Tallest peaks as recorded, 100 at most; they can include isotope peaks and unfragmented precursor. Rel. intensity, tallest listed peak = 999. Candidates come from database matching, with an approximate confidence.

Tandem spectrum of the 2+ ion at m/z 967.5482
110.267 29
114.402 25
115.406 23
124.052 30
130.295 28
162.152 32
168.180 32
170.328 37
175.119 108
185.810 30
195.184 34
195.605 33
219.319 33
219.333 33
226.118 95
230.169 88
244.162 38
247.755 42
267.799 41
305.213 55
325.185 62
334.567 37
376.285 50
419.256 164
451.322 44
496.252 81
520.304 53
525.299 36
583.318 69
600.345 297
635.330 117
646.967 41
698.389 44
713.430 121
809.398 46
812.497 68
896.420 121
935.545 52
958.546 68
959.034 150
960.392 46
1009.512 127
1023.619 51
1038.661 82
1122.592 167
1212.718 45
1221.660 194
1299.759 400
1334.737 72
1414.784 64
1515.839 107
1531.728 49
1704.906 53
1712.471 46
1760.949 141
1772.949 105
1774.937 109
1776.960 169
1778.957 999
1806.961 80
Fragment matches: 175.119 (y1); 226.118 (internal PQ); 305.213 (intact tag); 325.185 (internal PQV); 419.256 (b1); 520.304 (b2); 583.318 (y5-17); 600.345 (y5); 635.330 (b3); 713.430 (y6); 809.398 (b5); 812.497 (y7); 896.420 (b6); 958.546 (precursor-18(2+)); 959.034 (precursor-17(2+)); 1009.512 (b7); 1038.661 (y9); 1122.592 (b8); 1212.718 (y11); 1221.660 (b9); 1299.759 (y12); 1334.737 (b10); 1414.784 (y13); 1515.839 (y14)
Sequence: (+304.21)-NTDSSSLLVIPQVTR
How sure: very high
Other candidates: none close
Modifications: a TMTpro tag on the N-terminus
Mass error: +0.7 ppm
Share of listed intensity explained: 50%
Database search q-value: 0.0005
Organism: Mus musculus
Peptide ends: one end was not made by the enzyme
Residues whose order the peaks leave open: P11-T14

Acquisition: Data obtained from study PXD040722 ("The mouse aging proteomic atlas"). This one is from Mus musculus. Conditions of this sample: strain: C57BL/6J; genotype: wild type; mixed in run: ages 6, 15, 24 and 30 months. Protease used: trypsin. The peptides were measured on Orbitrap Fusion Lumos.